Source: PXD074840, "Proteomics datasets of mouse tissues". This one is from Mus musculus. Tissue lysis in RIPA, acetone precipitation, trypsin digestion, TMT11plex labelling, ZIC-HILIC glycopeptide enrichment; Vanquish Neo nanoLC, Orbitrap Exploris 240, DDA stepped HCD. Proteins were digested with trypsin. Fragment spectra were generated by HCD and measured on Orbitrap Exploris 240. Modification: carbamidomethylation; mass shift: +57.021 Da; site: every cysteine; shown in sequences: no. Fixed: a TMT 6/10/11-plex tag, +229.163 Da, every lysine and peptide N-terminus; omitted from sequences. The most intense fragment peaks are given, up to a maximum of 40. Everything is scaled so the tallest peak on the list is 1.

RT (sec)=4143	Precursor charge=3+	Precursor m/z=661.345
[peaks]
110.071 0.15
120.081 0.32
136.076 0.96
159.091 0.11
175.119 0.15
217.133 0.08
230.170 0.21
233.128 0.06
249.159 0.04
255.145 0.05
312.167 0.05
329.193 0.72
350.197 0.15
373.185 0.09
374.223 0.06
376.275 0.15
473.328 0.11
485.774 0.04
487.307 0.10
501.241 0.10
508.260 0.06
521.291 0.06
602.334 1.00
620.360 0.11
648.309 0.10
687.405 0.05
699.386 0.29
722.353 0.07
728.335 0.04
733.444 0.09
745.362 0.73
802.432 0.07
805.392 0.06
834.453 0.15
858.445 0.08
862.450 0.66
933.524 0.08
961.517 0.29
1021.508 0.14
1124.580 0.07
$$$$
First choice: GSIDPYVYLPFGN[Deamidated]GPR - high
Molecular formula: C90[13C]4H137N20[15N]O26; Monoisotopic mass: 1981.0148 Da; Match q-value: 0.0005; Measured neutral mass: 1981.013 Da
Assigned peaks:
b4	602.334
immonium Y	136.076
y7	745.362
y3	329.193
b6	862.450
immonium F	120.081
b5	699.386
b7	961.517
whole tag	230.170
a6	834.453
y1	175.119
y9	1021.508
y6	648.309
y5	501.241
b3	487.307
y7 2+	373.185
y8	858.445
a7	933.524
b8	1124.580
b2	374.223
y2-NH3	255.145
y3-NH3	312.167
y7-NH3	728.335